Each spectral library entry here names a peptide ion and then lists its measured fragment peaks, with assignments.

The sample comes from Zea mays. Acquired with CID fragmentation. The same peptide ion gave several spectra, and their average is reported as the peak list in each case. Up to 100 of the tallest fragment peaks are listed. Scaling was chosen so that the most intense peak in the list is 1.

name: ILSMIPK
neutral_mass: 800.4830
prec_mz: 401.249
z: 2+
msms:
  191.0781: 0.05  # int SM-CO
  199.1774: 0.17  # a(2)
  219.0724: 0.06  # int SM
  226.1542: 0.15  # y(2)-H2O
  227.1336: 0.13  # y(2)-NH3
  227.1669: 0.06  # b(2)
  244.1628: 0.88  # y(2)
  244.1834: 0.02
  245.6352: 0.03
  245.9320: 0.03
  247.7240: 0.03
  295.2328: 0.06
  296.1850: 0.04  # b(3)-H2O
  300.0914: 0.09
  301.6978: 0.08
  302.8278: 0.07
  304.1620: 0.15
  307.0927: 0.04
  314.1514: 0.13
  315.1487: 0.05
  316.0652: 0.10
  324.1378: 0.04
  333.1554: 0.07
  335.1973: 0.09
  341.2060: 0.09
  342.1684: 0.07
  345.7087: 0.11
  350.8493: 0.06
  357.2396: 0.25  # y(3)
  370.2021: 0.08
  390.1896: 0.06
  396.2118: 0.05
  399.2322: 0.07
  412.1555: 0.05
  414.2047: 0.06
  417.2433: 0.12  # a(4)
  418.1861: 0.02
  430.1626: 0.05
  439.2907: 0.06
  445.2462: 0.05  # b(4)
  449.2266: 0.05
  457.1966: 0.09
  461.7382: 0.04
  466.2751: 0.06
  488.2827: 0.06  # y(4)
  491.2729: 0.02
  526.2553: 0.04
  530.3420: 0.09
  551.3203: 0.08
  561.3151: 0.04
  572.0599: 0.01
  574.8141: 0.02
  575.3142: 1.00  # y(5)
  575.6919: 0.08
  577.3132: 0.05
  578.3068: 0.03
  578.9710: 0.01
  580.3194: 0.03
  585.2935: 0.05
  586.3130: 0.05
  613.2847: 0.04
  629.3526: 0.03
  638.3093: 0.06
  648.3130: 0.06
  669.4352: 0.05
  670.3703: 0.10  # y(6)-H2O
  673.3146: 0.07
  673.3473: 0.09
  687.4377: 0.02
  688.3922: 0.98  # y(6)
  689.3504: 0.31
  690.9830: 0.05
  691.3599: 0.11
  691.3879: 0.14
  691.8418: 0.03
  696.3640: 0.03
  736.3917: 0.08
  737.3801: 0.03
  922.4723: 0.04
Match confidence: confident, 99%